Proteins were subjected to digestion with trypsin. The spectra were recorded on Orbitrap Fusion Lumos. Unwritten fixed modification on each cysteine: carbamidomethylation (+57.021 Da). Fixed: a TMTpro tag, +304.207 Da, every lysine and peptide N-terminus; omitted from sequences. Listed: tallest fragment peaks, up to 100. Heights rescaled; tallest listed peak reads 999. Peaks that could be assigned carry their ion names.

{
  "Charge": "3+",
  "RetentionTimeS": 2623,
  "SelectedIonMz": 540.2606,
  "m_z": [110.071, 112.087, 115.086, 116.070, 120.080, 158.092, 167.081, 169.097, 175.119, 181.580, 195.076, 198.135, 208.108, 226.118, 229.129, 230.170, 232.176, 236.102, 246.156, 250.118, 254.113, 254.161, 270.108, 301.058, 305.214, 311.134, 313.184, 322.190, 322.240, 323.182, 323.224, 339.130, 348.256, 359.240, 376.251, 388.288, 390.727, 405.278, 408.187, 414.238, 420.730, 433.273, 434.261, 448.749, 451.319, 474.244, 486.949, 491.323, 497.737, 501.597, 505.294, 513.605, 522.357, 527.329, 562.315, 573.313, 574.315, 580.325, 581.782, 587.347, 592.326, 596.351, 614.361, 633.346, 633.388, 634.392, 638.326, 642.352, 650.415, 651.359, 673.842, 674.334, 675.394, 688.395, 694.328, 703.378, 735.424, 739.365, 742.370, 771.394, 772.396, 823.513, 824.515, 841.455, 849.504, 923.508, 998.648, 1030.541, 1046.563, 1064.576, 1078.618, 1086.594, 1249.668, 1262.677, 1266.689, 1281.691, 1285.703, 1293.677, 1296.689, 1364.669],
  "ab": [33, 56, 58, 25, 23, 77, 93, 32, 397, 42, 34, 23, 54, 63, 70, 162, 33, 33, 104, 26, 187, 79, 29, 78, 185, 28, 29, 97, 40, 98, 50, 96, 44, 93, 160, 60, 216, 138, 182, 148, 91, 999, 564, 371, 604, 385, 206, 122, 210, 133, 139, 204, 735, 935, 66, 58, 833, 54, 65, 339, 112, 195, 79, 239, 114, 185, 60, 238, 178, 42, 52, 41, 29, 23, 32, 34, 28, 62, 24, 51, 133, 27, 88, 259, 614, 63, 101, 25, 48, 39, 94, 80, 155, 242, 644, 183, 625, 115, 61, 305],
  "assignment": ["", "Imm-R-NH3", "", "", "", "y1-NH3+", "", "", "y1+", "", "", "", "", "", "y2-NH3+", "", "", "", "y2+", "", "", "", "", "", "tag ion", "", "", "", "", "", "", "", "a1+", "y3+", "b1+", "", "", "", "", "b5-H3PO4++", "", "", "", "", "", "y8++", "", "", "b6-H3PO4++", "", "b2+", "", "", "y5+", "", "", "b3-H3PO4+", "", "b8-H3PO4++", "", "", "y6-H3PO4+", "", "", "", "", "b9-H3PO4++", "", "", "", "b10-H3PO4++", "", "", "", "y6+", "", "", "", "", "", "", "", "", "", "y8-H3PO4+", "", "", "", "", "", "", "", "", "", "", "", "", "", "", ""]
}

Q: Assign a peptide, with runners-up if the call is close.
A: AES[Phospho]PRS[Phospho]PALAR
Conf.: firm
Alternatives: n/a

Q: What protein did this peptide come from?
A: Kinesin-like protein KIF18B (Kif18b, Q6PFD6), residues 556 to 566.

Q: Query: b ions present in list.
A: b1 and b2.

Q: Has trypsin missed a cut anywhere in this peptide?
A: Count: 1. Location: after R5.